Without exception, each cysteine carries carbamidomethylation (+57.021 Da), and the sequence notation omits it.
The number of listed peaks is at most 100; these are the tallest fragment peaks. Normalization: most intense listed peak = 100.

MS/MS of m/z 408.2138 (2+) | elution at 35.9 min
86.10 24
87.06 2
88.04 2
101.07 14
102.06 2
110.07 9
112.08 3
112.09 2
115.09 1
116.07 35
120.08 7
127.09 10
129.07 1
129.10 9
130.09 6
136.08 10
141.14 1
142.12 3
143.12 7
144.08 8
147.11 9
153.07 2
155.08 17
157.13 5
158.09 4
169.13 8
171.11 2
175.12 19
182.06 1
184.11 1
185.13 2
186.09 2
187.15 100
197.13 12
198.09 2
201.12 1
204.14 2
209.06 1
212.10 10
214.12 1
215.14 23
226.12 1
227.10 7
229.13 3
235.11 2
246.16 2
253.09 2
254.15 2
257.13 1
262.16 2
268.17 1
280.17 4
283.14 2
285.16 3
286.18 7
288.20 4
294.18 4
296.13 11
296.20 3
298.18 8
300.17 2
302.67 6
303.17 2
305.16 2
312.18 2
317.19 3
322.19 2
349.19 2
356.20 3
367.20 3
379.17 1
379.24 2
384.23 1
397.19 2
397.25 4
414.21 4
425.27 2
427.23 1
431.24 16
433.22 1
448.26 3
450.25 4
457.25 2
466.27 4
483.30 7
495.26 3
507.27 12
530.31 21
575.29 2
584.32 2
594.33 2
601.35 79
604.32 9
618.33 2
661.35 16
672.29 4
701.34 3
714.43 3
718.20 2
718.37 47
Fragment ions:
175.12	y1 +R
322.19	y2 +F
450.25	y4 +GA
507.27	y5 +G
604.32	y6 +P
302.67	y6^2+
661.35	y7 +G
718.37	y8 +G
155.08	b2 +PG
212.10	b3 +G
158.09	y1-NH3
305.16	y2-NH3
433.22	y4-NH3
701.34	y8-NH3
127.09	a2
184.11	a3
186.09	internal GGA
283.14	internal PGGA
112.09	R-NH3 immonium
120.08	F immonium
Proposed sequence: PGGPGGAFR
Confidence: high, 99%
Mods: none; Error: +5.5 ppm; Bond coverage: 7 of 8; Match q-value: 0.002; Stretches of unproven order: G6-A7

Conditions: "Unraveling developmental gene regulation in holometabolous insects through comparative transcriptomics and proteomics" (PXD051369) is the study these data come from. In terms of species, the sample is from Bombyx mori. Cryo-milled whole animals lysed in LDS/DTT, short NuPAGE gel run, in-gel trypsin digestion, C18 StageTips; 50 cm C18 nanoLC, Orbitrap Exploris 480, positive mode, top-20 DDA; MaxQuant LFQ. The enzyme used for digestion was trypsin. Tandem mass spectra were obtained on Orbitrap Exploris 480 by means of HCD fragmentation.